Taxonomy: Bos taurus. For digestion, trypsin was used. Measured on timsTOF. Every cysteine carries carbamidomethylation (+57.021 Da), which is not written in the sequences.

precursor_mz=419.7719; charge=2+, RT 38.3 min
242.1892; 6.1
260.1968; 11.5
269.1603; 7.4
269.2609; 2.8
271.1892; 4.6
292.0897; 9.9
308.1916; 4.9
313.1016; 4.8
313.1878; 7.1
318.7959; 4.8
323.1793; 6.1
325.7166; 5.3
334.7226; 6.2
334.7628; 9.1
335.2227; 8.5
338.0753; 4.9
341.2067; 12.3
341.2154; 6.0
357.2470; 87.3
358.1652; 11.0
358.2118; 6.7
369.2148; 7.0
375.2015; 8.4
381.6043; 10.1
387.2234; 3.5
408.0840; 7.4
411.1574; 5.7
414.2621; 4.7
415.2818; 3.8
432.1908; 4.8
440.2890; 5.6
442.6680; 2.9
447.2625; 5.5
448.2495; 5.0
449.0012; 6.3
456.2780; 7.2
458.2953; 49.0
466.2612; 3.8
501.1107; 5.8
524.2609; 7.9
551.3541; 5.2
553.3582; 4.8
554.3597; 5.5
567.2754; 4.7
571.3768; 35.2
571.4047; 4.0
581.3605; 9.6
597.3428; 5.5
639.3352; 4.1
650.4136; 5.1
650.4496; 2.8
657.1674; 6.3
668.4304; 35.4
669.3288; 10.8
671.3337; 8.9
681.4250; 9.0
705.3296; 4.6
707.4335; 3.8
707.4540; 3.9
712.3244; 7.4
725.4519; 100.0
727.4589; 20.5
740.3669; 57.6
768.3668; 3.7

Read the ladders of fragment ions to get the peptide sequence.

A precursor at m/z 419.7719 with charge 2+ means a neutral mass of 837.529 Da.

With water plus a proton (19.018) as the starting point, the y ladder from the C-terminus reads:
y2 260.1968: +241.1790 = a gap (could be K + L/I, in either order)
y3 357.2470: +97.0502 = P
y4 458.2953: +101.0483 = T
y5 571.3768: +113.0815 = L/I
y6 668.4304: +97.0536 = P
y7 725.4519: +57.0215 = G
From: last y ion; to: whole peptide (MH+); difference: 113.08 = L/I

So far the sequence reads LGPLTP[241.1790], with masses in place of the unread parts. Each L may be isoleucine.

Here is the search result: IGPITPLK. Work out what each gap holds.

The gap of 241.1790 is LK, calculated 241.179.
The peptide's calculated mass is 837.532 Da.

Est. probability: 0.99
Assignments: 725.4519 y7, 357.2470 y3, 458.2953 y4, 668.4304 y6, 571.3768 y5, 260.1968 y2, 334.7226 y6^2, 440.2890 y4-H2O, 554.3597 y5-NH3, 325.7166 y6-H2O^2, 650.4136 y6-H2O, 707.4335 y7-H2O